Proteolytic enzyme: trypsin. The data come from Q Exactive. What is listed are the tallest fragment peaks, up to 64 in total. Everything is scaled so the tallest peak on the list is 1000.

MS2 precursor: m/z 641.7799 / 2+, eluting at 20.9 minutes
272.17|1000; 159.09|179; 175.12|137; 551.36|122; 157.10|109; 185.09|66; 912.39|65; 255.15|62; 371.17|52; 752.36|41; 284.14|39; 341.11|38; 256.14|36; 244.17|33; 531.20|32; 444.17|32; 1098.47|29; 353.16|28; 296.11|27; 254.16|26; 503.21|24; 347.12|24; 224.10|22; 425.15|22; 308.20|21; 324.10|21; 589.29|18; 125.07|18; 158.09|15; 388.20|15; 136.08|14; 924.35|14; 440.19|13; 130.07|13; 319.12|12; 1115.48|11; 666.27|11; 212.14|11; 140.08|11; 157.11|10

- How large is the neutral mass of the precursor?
  1281.545 Da [(m/z − 1.00728) × 2].

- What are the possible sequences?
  {"SPWC(+57.02)YTTDPR": "firm"}

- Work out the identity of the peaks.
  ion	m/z
y2	272.17
imm(W)	159.09
y1	175.12
a2	157.10
b2	185.09
y7	912.39
y2-NH3	255.15
b3	371.17
y6	752.36
internal-PW	284.14
internal-PW-CO	256.14
b4	531.20
internal-PWC(+57.02)	444.17
y8	1098.47
b3-H2O	353.16
internal-C(+57.02)Y-CO	296.11
y2-H2O	254.16
a4	503.21
internal-WC(+57.02)	347.12
internal-C(+57.02)YT	425.15
internal-C(+57.02)Y	324.10
y5	589.29
y1-NH3	158.09
imm(Y)	136.08
internal-WC(+57.02)-CO	319.12
y1-H2O	157.11

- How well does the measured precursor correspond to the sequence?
  Error in ppm: +0.3 (calculated m/z 641.7797).